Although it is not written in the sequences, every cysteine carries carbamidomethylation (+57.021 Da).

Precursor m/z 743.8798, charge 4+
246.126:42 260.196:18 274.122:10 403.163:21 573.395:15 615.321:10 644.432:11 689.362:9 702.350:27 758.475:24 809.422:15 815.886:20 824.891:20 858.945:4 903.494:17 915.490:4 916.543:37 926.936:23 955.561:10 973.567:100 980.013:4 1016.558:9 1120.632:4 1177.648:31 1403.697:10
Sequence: KTEENAKIDTVMSNSFGFGGTNATLVLK - 90%
Monoisotopic mass: 2971.4961 Da
Precursor mass error: -2.0 ppm
Intensity explained: 65%
Protein: 3-oxoacyl-[acyl-carrier-protein] synthase 1 (fabB, Q88FC3)
Precursor neutral mass: 2971.490 Da
Stretches of unproven order: K1-V11, M12-S15, G20-T21, T24-V26, L27-K28
What each peak is: 260.196 [y2], 573.395 [y5], 615.321 [b11(2+)], 644.432 [y6], 758.475 [y7], 815.886 [b15-H2O(2+)], 824.891 [b15(2+)], 916.543 [y9], 926.936 [b17(2+)], 955.561 [y10-H2O], 973.567 [y10], 1120.632 [y11], 1177.648 [y12]

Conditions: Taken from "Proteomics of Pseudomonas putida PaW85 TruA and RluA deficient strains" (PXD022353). The sample was taken from Pseudomonas putida KT2440. Sample conditions: strain: PaW85 (KT2440 isogenic); material: whole cells; genotype: wild type; medium: M9 glucose + casamino acids; time: mid-log phase. Proteins were subjected to digestion with trypsin. Instrument = LTQ Orbitrap XL.